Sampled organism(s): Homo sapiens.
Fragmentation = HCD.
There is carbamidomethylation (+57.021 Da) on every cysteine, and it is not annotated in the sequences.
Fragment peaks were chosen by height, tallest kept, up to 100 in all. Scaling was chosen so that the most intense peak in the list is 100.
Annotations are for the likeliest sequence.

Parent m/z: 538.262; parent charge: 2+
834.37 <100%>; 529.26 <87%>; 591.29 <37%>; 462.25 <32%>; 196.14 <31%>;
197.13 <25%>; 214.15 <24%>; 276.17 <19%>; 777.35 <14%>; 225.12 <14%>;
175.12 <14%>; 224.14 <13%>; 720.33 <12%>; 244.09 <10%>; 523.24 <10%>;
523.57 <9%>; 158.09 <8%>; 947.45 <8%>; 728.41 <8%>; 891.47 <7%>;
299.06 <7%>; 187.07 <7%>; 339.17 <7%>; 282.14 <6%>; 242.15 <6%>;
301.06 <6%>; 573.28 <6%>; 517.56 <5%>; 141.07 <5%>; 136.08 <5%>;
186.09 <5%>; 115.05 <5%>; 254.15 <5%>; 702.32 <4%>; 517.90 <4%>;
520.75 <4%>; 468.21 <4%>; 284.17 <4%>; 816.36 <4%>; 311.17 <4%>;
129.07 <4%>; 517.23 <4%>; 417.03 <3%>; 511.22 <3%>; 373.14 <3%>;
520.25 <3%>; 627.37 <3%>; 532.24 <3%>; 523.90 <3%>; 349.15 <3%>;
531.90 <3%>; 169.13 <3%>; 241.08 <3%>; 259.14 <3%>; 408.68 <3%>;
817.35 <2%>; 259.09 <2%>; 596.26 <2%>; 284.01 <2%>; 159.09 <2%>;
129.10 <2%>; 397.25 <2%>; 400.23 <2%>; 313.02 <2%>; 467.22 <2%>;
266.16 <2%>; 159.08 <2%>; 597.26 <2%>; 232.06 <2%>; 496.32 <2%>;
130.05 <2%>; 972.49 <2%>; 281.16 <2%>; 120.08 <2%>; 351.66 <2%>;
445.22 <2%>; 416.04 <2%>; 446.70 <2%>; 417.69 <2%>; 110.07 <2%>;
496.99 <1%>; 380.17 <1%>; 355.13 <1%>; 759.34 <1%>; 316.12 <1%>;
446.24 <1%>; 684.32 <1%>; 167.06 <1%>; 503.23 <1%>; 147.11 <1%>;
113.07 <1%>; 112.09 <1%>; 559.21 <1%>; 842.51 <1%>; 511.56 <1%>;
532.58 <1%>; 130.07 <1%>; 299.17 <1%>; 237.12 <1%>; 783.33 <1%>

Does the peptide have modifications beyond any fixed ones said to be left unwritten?
No, none to report.

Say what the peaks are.
y(1) (175.12); y(2) (276.17); y(3) (462.25); y(4) (591.29); y(5) (720.33); y(6) (777.35); y(7) (834.37); y(7) 2+ (417.69); y(8) (947.45); b(2) (242.15); b(3) (299.17); y(1)-NH3 (158.09); y(2)-NH3 (259.14); y(3)-NH3 (445.22); y(4)-H2O (573.28); y(5)-H2O (702.32); y(5)-H2O 2+ (351.66); y(6)-H2O (759.34); y(6)-H2O 2+ (380.17); y(7)-H2O (816.36); y(7)-NH3 (817.35); y(7)-H2O 2+ (408.68); b(2)-H2O (224.14); b(2)-NH3 (225.12); b(3)-H2O (281.16); b(3)-NH3 (282.14); b(4)-NH3 (339.17); b(5)-H2O (467.22); b(5)-NH3 (468.21); b(6)-H2O (596.26); b(6)-NH3 (597.26); b(7)-NH3 (783.33); a(2) (214.15); precursor-H2O 2+ (529.26); int(GG) (115.05); int(GE-CO) (159.08); int(GE) (187.07); int(EE-H2O) (241.08); int(GGE) (244.09); int(EE) (259.09); int(GEE) (316.12); int(GGEE) (373.14); imm. R-NH3 (112.09); imm. W (159.09)

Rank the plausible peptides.
QLGGEEWTR
Probability correct: 99%
Other candidates: none in contention

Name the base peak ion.
The ion y(7) accounts for m/z 834.37: the last 7 residues (GGEEWTR), charge 1+.

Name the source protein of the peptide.
SHC-transforming protein 1 (SHC1, P29353), residues 128 to 136.

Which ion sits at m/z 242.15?
You are looking at b(2) at m/z 242.15, which corresponds to the first 2 residues (QL), charge 1+.

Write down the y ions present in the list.
y1, y2, y3, y4, y5, y6, y7 and y8.